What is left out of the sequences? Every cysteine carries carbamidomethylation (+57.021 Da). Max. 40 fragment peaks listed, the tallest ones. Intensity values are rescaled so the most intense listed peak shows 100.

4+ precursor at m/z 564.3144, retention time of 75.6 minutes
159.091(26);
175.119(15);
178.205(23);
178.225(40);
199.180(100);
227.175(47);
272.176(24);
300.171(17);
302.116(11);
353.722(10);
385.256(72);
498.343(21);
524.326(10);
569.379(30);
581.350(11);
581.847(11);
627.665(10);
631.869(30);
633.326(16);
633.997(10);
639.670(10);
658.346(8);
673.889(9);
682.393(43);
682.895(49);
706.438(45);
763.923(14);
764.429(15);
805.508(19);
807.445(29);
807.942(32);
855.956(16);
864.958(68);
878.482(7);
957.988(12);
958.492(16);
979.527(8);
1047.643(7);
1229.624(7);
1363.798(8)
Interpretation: LIIWDSYTTNK[+114.0429]VHAIPLR (prob. 99%)
Explained intensity: 86%
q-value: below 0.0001
Interpreted peaks: {"y1+": 175.119, "y3+": 385.256, "y4+": 498.343, "y5+": 569.379, "y6+": 706.438, "y6++": 353.722, "y7+": 805.508, "y8+": 1047.643, "y8++": 524.326, "y9++": 581.350, "y10++": 631.869, "y11+": 1363.798, "y11++": 682.393, "y12++": 763.923, "y13++": 807.445, "y14++": 864.958, "y15++": 957.988, "b2+": 227.175, "y11-NH3++": 673.889, "y14-H2O++": 855.956, "a2+": 199.180, "internal-IW-CO": 272.176, "internal-IW": 300.171, "internal-WD": 302.116, "immonium W": 159.091, "y9++ 13C": 581.847, "y11++ 13C": 682.895, "y12++ 13C": 764.429, "y13++ 13C": 807.942, "y15++ 13C": 958.492}

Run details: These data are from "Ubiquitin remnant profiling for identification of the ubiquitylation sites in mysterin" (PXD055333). Source organism: Homo sapiens. Proteolytic enzyme: trypsin. Instrument: Orbitrap Fusion Lumos (fragmentation by HCD).